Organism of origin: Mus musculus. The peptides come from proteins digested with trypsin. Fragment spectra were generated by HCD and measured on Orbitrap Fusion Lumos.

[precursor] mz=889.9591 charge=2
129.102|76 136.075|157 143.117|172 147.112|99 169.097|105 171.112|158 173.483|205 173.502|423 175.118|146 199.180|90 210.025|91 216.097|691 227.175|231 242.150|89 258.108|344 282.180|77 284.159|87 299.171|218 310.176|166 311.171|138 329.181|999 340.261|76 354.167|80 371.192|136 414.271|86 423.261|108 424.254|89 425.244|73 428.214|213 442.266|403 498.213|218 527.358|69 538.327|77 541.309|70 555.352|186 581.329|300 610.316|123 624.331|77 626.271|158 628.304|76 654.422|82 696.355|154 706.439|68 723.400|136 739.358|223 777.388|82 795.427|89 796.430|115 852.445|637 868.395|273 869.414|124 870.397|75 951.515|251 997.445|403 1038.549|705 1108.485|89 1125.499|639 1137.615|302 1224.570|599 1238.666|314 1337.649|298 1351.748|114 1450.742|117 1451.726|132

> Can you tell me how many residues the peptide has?
Residue count: 14.

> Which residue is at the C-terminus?
R (arginine).

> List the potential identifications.
1. SQLLLVQEELQC[Carbamidomethyl]YR | 99%

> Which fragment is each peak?
175.12 → y1 +R
498.21 → y3 +C[Carbamidomethyl]Y
626.27 → y4 +Q
739.36 → y5 +L
868.40 → y6 +E
997.45 → y7 +E
1125.50 → y8 +Q
1224.57 → y9 +V
1337.65 → y10 +L
1450.74 → y11 +L
216.10 → b2 +SQ
329.18 → b3 +L
442.27 → b4 +L
555.35 → b5 +L
654.42 → b6 +V
1108.49 → y8-NH3
311.17 → b3-H2O
424.25 → b4-H2O
425.24 → b4-NH3
538.33 → b5-NH3
414.27 → a4
527.36 → a5
199.18 → internal LL-CO
227.18 → internal LL
242.15 → internal QL
258.11 → internal QE
340.26 → internal LLL
371.19 → internal ELQ
136.08 → imm. Y

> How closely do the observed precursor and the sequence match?
Theoretical m/z 889.9589; mass error +0.2 ppm.